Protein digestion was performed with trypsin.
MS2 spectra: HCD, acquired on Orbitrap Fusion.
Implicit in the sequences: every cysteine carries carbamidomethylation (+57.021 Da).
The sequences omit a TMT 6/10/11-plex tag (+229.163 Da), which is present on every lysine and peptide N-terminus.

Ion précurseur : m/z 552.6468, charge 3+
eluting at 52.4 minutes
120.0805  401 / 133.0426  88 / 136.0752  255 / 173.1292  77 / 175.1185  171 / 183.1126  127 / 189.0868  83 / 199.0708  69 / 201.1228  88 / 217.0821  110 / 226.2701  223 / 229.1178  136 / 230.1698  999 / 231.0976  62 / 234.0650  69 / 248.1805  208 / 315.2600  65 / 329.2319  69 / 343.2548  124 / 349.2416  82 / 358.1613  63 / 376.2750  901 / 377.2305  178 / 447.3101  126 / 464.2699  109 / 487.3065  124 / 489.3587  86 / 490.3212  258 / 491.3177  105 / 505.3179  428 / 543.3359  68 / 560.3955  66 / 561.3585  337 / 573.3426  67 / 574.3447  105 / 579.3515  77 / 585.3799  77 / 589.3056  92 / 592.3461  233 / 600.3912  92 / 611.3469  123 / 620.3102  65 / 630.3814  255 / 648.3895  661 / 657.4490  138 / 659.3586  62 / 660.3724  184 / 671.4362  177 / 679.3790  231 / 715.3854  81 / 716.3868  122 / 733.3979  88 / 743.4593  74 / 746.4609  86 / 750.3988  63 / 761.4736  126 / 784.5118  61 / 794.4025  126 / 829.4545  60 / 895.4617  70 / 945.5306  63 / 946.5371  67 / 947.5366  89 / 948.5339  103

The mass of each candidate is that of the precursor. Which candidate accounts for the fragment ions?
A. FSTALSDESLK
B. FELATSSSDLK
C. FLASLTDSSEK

C (FLASLTDSSEK). Ion types: b and y; matched: 3 for A, 2 for B and 10 for C.

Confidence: 99%
Peak annotations: 120.0805 [imm(F)]; 173.1292 [internal-SL-CO]; 183.1126 [internal-SL-H2O]; 189.0868 [internal-TD-CO]; 199.0708 [internal-TD-H2O]; 201.1228 [internal-SL]; 217.0821 [internal-TD]; 230.1698 [tag ion]; 349.2416 [a1]; 376.2750 [y1]; 487.3065 [y2-H2O]; 490.3212 [b2]; 505.3179 [y2]; 561.3585 [b3]; 574.3447 [y3-H2O]; 592.3461 [y3]; 630.3814 [b4-H2O]; 648.3895 [b4]; 679.3790 [y4]; 743.4593 [b5-H2O]; 761.4736 [b5]; 794.4025 [y5]; 895.4617 [y6]